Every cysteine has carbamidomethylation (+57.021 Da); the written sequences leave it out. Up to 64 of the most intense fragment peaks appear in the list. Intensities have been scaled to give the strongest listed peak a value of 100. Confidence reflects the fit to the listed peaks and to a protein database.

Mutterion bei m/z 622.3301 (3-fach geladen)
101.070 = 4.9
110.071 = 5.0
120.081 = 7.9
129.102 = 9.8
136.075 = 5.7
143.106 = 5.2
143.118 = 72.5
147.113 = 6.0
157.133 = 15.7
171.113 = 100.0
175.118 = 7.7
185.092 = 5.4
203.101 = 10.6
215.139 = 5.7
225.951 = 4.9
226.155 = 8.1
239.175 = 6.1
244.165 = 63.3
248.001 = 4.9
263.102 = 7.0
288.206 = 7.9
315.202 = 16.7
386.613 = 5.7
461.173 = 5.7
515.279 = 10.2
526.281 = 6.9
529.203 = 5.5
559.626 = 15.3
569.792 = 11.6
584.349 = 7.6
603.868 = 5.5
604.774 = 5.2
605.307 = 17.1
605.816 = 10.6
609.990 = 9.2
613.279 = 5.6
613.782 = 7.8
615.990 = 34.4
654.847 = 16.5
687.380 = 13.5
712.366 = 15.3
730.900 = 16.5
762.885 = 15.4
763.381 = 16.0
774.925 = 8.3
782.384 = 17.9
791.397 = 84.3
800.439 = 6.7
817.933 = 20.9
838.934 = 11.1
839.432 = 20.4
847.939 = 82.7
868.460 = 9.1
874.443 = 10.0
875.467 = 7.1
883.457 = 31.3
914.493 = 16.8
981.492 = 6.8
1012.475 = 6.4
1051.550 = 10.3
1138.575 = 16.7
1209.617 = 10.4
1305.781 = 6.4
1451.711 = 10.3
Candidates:
#1 VALGTDVASHNTALAEAPK, confident
PTMs: none | Theoretical neutral mass: 1863.9690 Da | Mass error: -0.3 ppm | Backbone bonds with an ion: 14 of 18 | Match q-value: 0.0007 | Protein match: Aurora kinase B-B (aurkb-b, Q6GPL3) | Position in protein: 74-92 | Taxon: Xenopus laevis | Measured neutral mass: 1863.968 Da | Stretches of unproven order: N11-L14, A15-E16
Assigned peaks:
110.071 imm. H
129.102 y1-H2O
143.118 a2
147.113 y1
171.113 b2
226.155 y2-H2O
244.165 y2
315.202 y3
515.279 y5
526.281 y10(2+)
569.792 y11(2+)
605.307 y12(2+)
654.847 y13(2+)
712.366 y14(2+)
762.885 y15(2+)
763.381 y15(2+) 13C
782.384 y16-H2O(2+)
791.397 y16(2+)
838.934 y17-H2O(2+)
839.432 y17-NH3(2+)
847.939 y17(2+)
874.443 y18-H2O(2+)
883.457 y18(2+)
914.493 y9
1051.550 y10
1138.575 y11
1209.617 y12

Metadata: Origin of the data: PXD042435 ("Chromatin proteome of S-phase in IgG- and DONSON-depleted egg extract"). Taxonomy: Xenopus laevis. The proteins had been digested by trypsin. What were the spectra measured on? Orbitrap Fusion Lumos.